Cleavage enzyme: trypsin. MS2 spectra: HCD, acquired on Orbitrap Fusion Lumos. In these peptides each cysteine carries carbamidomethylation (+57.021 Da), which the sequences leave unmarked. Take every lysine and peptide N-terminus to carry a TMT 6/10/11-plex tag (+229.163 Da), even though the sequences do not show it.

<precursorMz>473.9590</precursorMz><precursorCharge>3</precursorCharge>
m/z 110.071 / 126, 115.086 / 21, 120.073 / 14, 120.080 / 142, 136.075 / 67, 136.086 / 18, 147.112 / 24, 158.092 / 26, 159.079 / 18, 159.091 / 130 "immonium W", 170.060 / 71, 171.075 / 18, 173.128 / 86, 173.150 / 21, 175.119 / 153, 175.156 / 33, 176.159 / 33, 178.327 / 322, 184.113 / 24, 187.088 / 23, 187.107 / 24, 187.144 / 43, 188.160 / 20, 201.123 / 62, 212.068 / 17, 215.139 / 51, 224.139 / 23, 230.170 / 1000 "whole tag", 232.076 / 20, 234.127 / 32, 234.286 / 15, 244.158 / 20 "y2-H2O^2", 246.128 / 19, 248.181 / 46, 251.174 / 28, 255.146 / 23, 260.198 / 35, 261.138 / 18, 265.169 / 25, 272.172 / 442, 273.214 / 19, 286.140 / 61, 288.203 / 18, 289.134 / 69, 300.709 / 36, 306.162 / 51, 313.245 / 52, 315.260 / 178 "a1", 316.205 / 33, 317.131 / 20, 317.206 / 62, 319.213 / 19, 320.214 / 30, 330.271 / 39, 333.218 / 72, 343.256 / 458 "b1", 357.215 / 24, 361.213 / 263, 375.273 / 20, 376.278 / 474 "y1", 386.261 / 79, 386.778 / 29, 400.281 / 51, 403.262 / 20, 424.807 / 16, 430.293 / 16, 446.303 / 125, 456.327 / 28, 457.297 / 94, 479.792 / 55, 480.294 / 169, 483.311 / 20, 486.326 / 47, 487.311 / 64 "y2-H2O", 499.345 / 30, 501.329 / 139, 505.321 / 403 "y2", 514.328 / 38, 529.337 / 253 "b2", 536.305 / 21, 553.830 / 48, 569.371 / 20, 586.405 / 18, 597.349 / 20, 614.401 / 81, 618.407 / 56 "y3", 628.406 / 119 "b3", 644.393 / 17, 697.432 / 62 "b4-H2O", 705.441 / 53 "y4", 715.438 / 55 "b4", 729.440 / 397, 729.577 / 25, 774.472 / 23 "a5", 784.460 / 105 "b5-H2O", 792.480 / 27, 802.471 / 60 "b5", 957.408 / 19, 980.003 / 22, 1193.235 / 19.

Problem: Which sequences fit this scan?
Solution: {"LWVSSLEK": 0.99}

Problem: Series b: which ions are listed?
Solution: b1, b2, b3, b4 and b5.

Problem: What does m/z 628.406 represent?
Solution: You are looking at b3 at m/z 628.406, which corresponds to the first 3 residues (LWV), charge 1+.

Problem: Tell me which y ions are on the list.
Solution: y1, y2, y3 and y4.